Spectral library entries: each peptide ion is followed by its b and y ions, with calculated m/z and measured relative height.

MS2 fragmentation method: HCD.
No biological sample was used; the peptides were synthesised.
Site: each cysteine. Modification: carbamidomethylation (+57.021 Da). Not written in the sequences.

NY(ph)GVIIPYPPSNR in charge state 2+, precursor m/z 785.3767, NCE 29
<175.12, 200>(y1) <358.08, 1200>(b2)
<415.10, 1300>(b3) <473.25, 300>(y4)
<514.17, 3000>(b4) <570.30, 2100>(y5)
<627.25, 2200>(b5) <733.36, 300>(y6)
<740.34, 1000>(b6) <830.42, 10000>(y7)
<943.50, 3000>(y8) <1000.45, 300>(b8)
<1056.58, 2100>(y9) <1155.65, 200>(y10)
<1212.67, 800>(y11)

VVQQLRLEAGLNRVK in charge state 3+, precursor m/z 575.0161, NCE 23
<199.14, 1818>(b2) <379.24, 909>(y7 2+)
<634.89, 909>(y11 2+) <698.92, 2727>(y12 2+)
<762.95, 10000>(y13 2+) <812.49, 1818>(y14 2+)

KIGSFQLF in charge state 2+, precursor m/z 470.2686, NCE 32
<166.09, 10000>(y1) <242.19, 400>(b2)
<267.16, 200>(b5 2+) <279.17, 2500>(y2)
<299.21, 300>(b3) <331.19, 400>(b6 2+)
<386.24, 1200>(b4) <533.31, 3000>(b5)
<661.37, 6802>(b6) <774.45, 2700>(b7)

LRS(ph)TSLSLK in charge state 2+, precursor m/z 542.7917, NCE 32
<147.11, 10000>(y1) <260.20, 3999>(y2)
<270.19, 1300>(b2) <313.14, 200>(b5 2+)
<347.23, 3701>(y3) <413.20, 800>(b7 2+)
<437.19, 800>(b3) <460.31, 700>(y4)
<486.25, 600>(y8 2+) <547.34, 500>(y5)
<625.27, 1100>(b5) <648.39, 1100>(y6)
<738.35, 1700>(b6) <815.39, 600>(y7)
<825.39, 2200>(b7) <938.47, 1100>(b8)

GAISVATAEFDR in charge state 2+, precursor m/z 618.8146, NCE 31
<175.12, 1899>(y1) <242.15, 1700>(b3)
<290.15, 300>(y2) <329.18, 1200>(b4)
<428.25, 400>(b5) <437.21, 1000>(y3)
<499.29, 100>(b6) <566.26, 900>(y4)
<600.34, 100>(b7) <637.29, 2000>(y5)
<738.34, 4900>(y6) <809.38, 10000>(y7)
<908.45, 2600>(y8) <995.48, 2500>(y9)

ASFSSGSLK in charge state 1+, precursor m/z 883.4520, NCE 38
<147.11, 2200>(y1) <159.08, 400>(b2)
<260.20, 1100>(y2) <404.25, 10000>(y4)
<480.21, 900>(b5) <725.38, 3401>(y7)
<737.35, 900>(b8) <812.41, 1400>(y8)

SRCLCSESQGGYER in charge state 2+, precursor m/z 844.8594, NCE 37
<175.12, 10000>(y1) <244.14, 2700>(b2)
<304.16, 1700>(y2) <404.17, 700>(b3)
<517.26, 1000>(b4) <524.25, 700>(y4)
<581.27, 3501>(y5) <677.29, 1600>(b5)
<709.33, 900>(y6) <764.32, 500>(b6)
<796.36, 7998>(y7) <801.34, 500>(y13 2+)
<893.36, 4299>(b7) <925.40, 2200>(y8)
<980.39, 1801>(b8) <1012.43, 7300>(y9)
<1108.45, 2000>(b9) <1165.47, 700>(b10)
<1172.46, 7700>(y10) <1222.49, 2600>(b11)
<1285.55, 3601>(y11) <1385.56, 800>(b12)
<1445.58, 2000>(y12) <1514.60, 1801>(b13)

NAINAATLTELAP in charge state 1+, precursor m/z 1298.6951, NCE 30
<186.09, 3750>(b2) <299.17, 8613>(b3)
<413.21, 4443>(b4) <484.25, 10000>(b5)
<555.29, 6943>(b6) <656.34, 8613>(b7)
<769.42, 5972>(b8)

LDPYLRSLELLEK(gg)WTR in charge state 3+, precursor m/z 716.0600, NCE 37
<175.12, 1100>(y1) <229.12, 1200>(b2)
<276.17, 900>(y2) <352.70, 200>(y4 2+)
<462.25, 1700>(y3) <473.76, 200>(y6 2+)
<530.30, 400>(y7 2+) <704.38, 2400>(y4)
<772.93, 200>(y11 2+) <829.47, 1200>(y12 2+)
<833.43, 3799>(y5) <911.00, 1899>(y13 2+)
<946.51, 2100>(y6) <958.54, 200>(b8)
<959.53, 10000>(y14 2+) <1017.04, 700>(y15 2+)
<1059.59, 800>(y7) <1087.58, 1100>(b9)
<1188.64, 400>(y8) <1200.66, 400>(b10)
<1388.75, 400>(y10)